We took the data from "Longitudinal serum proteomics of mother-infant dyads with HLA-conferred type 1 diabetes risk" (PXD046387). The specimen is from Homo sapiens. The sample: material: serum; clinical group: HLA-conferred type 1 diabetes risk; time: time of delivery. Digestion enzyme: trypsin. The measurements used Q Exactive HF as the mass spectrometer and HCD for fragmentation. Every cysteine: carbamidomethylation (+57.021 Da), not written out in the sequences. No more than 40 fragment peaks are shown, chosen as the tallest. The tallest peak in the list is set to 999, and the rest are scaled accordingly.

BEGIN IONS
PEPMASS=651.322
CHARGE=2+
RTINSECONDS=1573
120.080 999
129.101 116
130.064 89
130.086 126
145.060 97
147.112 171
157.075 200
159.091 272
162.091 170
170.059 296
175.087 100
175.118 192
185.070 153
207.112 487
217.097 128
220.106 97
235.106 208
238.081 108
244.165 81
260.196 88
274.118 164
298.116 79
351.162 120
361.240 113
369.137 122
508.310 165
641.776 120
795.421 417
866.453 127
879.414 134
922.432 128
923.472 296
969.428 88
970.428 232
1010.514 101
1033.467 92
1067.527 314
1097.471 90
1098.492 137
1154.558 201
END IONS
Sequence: unidentified
Neutral mass: 1300.629 Da